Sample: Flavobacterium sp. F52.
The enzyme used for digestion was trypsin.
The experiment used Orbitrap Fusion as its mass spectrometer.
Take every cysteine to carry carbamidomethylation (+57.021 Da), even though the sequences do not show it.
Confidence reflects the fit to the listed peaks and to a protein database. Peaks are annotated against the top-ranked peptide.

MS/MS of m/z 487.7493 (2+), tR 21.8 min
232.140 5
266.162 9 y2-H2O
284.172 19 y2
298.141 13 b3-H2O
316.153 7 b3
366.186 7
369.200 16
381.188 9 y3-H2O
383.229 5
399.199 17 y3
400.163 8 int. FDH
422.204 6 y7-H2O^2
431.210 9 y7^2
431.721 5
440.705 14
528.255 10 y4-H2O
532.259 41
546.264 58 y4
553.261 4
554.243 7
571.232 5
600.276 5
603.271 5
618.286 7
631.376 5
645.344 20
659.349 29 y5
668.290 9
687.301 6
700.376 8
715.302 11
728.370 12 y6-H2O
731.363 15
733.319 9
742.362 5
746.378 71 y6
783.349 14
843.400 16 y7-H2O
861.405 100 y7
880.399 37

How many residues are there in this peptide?
Residue count: 8.

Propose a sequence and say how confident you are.
IDSIFDHK (confidence 0.99)

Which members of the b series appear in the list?
b3.

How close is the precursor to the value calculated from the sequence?
Compared with the calculated m/z (487.7507), the error amounts to -2.9 ppm.

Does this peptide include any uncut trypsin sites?
No missed sites.